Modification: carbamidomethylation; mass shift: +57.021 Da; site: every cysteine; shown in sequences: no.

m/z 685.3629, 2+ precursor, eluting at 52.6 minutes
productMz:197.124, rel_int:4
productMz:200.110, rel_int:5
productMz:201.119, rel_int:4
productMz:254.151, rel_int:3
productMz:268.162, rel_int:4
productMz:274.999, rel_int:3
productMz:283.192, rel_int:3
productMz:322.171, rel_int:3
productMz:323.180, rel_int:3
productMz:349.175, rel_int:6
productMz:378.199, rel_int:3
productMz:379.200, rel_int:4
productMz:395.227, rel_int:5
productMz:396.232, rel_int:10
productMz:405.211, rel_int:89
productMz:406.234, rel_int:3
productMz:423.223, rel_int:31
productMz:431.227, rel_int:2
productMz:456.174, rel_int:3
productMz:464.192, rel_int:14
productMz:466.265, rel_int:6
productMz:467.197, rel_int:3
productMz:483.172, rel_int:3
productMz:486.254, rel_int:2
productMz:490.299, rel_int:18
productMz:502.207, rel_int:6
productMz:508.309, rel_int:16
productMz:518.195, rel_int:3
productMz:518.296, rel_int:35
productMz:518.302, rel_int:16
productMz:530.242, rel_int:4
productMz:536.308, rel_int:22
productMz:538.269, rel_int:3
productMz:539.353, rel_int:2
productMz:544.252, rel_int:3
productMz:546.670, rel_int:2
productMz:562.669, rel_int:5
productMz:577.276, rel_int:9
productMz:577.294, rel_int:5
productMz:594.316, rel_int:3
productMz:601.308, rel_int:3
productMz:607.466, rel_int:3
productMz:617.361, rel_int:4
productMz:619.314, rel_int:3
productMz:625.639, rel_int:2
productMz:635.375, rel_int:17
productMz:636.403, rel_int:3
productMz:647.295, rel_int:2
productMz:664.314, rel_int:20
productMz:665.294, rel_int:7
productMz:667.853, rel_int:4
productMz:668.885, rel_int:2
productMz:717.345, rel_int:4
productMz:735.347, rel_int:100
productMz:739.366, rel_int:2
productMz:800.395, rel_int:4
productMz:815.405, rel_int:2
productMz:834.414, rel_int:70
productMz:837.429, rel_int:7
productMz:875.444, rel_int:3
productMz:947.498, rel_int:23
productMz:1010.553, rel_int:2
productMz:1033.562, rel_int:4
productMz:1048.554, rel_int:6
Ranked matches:
- (pyro)-QPITLVASLDDSK | very strong, 99%
Modifications: cyclisation to pyroglutamate on the N-terminus
Formula: C60H100N14O22
Explained intensity: 72%
Cleavages seen: 8 of 12
From protein: Thioredoxin reductase (CCNA_03013, A0A0H3CAI8)
Species: Caulobacter vibrioides
Stretches of unproven order: Q1-I3, D11-K13
Annotated peaks:
y3 349.175
y4 464.192
y5 577.276
y6 664.314
y7 735.347
y8 834.414
y9 947.498
y10 1048.554
b3 322.171
b4 423.223
b5 536.308
b6 635.375
y6-NH3 647.295
y7-H2O 717.345
b4-H2O 405.211
b5-H2O 518.296
b6-H2O 617.361
a4 395.227
a5 508.309

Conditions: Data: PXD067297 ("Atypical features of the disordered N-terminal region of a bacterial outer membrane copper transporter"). The sample comes from Caulobacter vibrioides NA1000. Recorded for this sample: strain: NA1000; medium: PYE. Cleavage enzyme: trypsin. Instrument of acquisition: timsTOF Pro.